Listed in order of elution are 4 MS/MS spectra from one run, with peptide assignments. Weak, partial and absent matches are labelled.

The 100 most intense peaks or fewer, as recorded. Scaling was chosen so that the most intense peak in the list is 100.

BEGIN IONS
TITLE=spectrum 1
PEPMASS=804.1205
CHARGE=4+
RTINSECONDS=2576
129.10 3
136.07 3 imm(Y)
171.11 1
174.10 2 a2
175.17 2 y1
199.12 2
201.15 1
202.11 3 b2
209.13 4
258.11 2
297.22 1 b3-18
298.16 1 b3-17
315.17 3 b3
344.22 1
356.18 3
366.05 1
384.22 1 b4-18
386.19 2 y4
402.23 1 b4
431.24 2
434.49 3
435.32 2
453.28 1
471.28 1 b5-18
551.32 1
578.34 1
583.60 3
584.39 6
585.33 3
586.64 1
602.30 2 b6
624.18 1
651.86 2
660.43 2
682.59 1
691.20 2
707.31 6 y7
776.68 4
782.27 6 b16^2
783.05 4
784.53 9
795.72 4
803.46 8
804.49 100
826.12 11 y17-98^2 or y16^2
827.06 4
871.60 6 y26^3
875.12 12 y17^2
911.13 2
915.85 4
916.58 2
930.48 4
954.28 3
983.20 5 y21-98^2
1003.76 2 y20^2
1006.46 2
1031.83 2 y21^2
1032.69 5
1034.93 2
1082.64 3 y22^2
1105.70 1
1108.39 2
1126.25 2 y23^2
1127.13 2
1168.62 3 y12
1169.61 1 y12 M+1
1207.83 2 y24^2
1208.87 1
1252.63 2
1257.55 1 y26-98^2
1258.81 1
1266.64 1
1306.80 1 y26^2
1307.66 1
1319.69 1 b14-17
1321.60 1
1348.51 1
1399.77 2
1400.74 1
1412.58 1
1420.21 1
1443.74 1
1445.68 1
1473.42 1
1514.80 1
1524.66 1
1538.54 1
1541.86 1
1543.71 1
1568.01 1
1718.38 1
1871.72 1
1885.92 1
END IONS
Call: NSLSSLPTYSTGGAEPTTNS[Phospho]PGGHLPSHGPGR
Reliability: 65%
Next best: NSLSSLPTYSTGGAEPTT[Phospho]NSPGGHLPSHGPGR, probability 15%; NSLSSLPTYSTGGAEPT[Phospho]TNSPGGHLPSHGPGR, probability 10%
The peaks do not settle the modification site.
Source protein: Leucine zipper putative tumor suppressor 2 (Lzts2, Q91YU6)

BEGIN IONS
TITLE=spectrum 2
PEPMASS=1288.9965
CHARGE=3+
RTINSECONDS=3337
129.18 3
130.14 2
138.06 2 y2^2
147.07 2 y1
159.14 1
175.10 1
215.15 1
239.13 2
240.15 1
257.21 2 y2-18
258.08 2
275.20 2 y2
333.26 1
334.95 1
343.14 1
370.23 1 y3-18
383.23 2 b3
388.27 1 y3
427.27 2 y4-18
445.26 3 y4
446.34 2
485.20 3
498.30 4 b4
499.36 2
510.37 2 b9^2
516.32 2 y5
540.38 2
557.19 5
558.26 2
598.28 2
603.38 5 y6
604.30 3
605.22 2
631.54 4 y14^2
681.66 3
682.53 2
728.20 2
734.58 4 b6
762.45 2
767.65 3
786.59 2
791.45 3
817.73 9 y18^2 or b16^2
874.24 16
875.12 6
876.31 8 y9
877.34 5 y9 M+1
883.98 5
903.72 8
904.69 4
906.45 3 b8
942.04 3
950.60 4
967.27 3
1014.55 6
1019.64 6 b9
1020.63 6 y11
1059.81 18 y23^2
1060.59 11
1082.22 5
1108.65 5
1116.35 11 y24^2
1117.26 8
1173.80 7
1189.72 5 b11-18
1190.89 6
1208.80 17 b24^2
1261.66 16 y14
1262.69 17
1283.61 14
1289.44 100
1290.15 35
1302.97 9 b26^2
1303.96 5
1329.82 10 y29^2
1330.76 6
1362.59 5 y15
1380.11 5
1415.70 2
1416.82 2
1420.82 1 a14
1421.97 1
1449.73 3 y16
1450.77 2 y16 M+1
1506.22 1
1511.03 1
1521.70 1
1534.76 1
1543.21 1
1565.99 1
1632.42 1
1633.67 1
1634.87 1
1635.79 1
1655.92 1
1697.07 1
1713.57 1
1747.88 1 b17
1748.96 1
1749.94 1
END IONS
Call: ILRDVHTALSTPGSGQ[Deamidated]LPGTNDLASTPGSGSSSVSAGLQK
Reliability: 35%
Next best: ILRDVHTALSTPGSGQLPGTNDLASTPGSGSSSVSAGLQK selected as M+1, probability 25%; ILRDVHTALSTPGSGQLPGTN[Deamidated]DLASTPGSGSSSVSAGLQK, probability 25%
Source protein: Disabled homolog 2-interacting protein (Dab2ip, Q3UHC7)

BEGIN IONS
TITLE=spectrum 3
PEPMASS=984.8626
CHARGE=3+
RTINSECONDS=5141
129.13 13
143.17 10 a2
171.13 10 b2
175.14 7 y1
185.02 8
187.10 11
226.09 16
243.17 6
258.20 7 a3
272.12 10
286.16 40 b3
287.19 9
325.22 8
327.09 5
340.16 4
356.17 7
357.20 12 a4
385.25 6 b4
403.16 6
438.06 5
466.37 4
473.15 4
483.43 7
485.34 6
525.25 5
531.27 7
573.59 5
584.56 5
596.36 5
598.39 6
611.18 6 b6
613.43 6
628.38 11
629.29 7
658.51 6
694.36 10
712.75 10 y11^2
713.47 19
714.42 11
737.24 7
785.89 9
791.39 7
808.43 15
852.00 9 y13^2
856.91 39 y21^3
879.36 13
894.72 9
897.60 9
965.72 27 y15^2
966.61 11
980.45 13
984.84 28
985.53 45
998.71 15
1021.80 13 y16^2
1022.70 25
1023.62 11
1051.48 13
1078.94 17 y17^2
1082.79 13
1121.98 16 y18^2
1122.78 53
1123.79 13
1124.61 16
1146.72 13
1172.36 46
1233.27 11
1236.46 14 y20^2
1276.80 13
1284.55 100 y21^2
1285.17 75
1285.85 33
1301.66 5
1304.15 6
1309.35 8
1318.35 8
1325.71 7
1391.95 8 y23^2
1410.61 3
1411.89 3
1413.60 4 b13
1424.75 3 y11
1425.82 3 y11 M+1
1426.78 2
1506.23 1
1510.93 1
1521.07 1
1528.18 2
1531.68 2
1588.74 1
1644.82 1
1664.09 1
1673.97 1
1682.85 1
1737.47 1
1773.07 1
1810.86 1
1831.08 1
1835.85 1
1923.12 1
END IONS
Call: GLDVPQ[Deamidated]VSLIINYDLPNNRELYIHR
Reliability: 35%
Next best: GLDVPQVSLIIN[Deamidated]YDLPNNRELYIHR, probability 15%; GLDVPQVSLIINYDLPNNRELYIHR selected as M+1, probability 10%; GLDVPQVSLIINYDLPNN[Deamidated]RELYIHR, probability 10%

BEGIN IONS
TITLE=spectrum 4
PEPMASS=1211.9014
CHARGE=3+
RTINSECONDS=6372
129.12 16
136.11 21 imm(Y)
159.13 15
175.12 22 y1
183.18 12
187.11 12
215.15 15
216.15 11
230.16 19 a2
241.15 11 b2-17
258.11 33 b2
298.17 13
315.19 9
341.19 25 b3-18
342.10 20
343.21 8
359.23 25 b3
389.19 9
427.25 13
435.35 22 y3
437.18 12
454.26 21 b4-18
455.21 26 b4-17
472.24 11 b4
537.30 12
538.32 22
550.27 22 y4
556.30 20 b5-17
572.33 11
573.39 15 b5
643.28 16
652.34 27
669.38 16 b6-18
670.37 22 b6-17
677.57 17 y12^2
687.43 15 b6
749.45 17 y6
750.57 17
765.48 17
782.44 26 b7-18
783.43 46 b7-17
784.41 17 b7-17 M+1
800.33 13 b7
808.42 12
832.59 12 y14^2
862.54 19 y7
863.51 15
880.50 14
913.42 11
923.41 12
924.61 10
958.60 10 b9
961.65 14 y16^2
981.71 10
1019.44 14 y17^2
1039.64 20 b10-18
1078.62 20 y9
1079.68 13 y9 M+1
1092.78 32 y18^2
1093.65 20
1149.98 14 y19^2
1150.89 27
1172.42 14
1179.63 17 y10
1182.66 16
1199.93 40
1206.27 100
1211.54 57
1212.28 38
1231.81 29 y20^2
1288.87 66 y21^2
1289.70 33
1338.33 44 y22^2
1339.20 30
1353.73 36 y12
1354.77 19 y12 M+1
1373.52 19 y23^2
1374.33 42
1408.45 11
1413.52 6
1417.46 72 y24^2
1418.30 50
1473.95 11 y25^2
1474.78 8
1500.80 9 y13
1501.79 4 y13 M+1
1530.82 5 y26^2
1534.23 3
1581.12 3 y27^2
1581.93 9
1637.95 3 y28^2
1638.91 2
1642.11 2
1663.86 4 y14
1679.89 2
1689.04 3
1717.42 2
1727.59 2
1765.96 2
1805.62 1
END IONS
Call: QETLTNISAVNYDFDEEYFSSTSELAKDFIR selected as M+1
Reliability: 60%
Next best: QETLTNISAVN[Deamidated]YDFDEEYFSSTSELAKDFIR, probability 30%
The 1 Da shift has two readings: isotope or deamidation.
Source protein: Death-associated protein kinase 3 (Dapk3, O54784)

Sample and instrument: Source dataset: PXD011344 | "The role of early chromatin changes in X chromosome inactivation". Taxonomy: Mus musculus. Proteolysis was carried out with trypsin. The instrument was Orbitrap Fusion, and the fragmentation method was HCD. Fragments were measured at unit resolution, so match them within 0.5 m/z.